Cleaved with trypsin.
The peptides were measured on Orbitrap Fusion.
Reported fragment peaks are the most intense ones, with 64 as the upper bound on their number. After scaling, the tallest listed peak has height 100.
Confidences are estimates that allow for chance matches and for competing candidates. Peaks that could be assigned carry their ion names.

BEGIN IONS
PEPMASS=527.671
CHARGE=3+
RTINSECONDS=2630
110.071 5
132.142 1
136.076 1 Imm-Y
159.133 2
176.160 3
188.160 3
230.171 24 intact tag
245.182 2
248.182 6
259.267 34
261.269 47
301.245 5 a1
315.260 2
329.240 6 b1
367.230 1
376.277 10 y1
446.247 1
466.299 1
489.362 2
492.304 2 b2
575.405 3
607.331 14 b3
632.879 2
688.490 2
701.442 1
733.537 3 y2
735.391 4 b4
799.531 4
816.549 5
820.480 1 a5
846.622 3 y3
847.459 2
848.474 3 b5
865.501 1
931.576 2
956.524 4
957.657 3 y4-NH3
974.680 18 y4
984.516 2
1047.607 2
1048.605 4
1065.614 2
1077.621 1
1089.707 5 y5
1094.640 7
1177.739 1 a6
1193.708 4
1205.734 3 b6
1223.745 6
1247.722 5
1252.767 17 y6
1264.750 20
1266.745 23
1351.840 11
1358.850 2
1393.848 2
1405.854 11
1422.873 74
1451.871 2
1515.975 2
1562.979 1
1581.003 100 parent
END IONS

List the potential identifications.
[+229.1629]-VYDQLK[+229.1629]K[+229.1629] (confidence 99%)